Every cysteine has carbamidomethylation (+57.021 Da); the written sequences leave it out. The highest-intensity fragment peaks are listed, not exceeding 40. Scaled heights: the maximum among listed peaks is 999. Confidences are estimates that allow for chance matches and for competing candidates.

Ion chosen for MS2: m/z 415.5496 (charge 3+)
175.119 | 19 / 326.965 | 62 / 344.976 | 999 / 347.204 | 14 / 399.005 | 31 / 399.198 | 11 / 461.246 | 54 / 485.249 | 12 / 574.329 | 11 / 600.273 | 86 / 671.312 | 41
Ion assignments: 175.119 y1 +R; 347.204 y3 +AT; 461.246 y4 +N; 574.329 y5 +L; 485.249 b4; 600.273 b5 +D; 671.312 b6 +A
Best match: DRVNDALNATR (prob. 99%)
Modifications: none; Molecular formula: C49H85N19O19; Calculated monoisotopic mass: 1243.6269 Da; Intensity explained: 18%; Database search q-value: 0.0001; Neutral mass: 1243.627 Da; Stretches of unproven order: D1-N4, A9-T10

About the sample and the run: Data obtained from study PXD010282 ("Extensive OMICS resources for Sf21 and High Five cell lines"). Species listed for the study: Spodoptera frugiperda and Trichoplusia ni. Sample conditions: strain: High Five; material: cells; extract: tryptic peptides, high pH reversed-phase prefractionated; method: MaxQuant Andromeda peak list, HCD FTMS. The proteins had been digested by trypsin. These are deconvoluted peaks, so an ion of higher charge, the precursor included, can appear at its 1+ m/z.